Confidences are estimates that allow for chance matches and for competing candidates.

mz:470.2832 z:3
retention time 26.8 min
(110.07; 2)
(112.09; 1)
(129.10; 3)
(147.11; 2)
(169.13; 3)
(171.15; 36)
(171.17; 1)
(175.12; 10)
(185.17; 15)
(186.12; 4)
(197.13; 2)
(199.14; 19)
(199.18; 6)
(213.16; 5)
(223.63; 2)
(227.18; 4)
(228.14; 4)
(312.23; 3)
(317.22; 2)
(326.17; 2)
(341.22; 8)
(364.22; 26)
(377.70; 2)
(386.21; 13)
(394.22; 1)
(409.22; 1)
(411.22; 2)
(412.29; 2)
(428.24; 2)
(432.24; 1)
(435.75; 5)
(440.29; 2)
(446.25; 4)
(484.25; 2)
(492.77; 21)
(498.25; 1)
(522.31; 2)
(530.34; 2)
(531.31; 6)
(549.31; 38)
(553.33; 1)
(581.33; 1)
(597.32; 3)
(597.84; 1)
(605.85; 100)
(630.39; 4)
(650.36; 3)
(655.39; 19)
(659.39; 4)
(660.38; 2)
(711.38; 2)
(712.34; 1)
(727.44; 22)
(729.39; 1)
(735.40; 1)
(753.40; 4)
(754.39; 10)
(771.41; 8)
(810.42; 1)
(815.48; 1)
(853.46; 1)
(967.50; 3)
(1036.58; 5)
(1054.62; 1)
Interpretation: VVLLNVPIDRDR
Probability: 0.99
Monoisotopic mass: 1407.8198 Da; Error: +5.7 ppm; Cleavages seen: 8 of 11; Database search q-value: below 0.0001; Taxon: Nitratidesulfovibrio vulgaris; Order not fixed by the main ion series: P7-D9, R10-D11
Peak assignments:
605.85: y10^2
549.31: y9^2
171.15: a2
492.77: y8^2
655.39: y11^2
199.14: b2
386.21: y6^2
754.39: y6-NH3
175.12: y1
771.41: y6
341.22: internal LLN
199.18: internal LL-CO
435.75: y7^2
227.18: internal LL
753.40: y6-H2O
446.25: y3
228.14: internal LN
169.13: internal VP-CO
312.23: b3
967.50: y8-NH3
428.24: y3-H2O
484.25: y8-NH3^2
197.13: internal VP
440.29: internal VLLN
326.17: internal PID
377.70: y6-NH3^2
223.63: y3^2
853.46: y7-NH3
112.09: imm. R-NH3
Probably mixed in: VLPVVDGLK, 2+, precursor 470.30. Ions: y1 147.11, b2 213.16, y3 317.22, y4 432.24, y5 531.31, y6 630.39, y7 727.44

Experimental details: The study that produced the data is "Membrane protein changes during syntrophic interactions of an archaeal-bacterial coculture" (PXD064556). Species in the dataset: Nitratidesulfovibrio vulgaris str. Hildenborough and Methanococcus maripaludis S2. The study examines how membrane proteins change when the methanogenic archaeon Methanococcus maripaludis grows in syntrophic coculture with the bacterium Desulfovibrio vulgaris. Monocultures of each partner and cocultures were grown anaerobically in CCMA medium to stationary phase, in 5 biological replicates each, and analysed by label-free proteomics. Sample details: material: whole cells; medium: CCMA medium, anaerobic, 37 °C; time: stationary phase. Cleavage enzyme: trypsin. The instrument in this experiment was Orbitrap Exploris 480; ions were fragmented by HCD.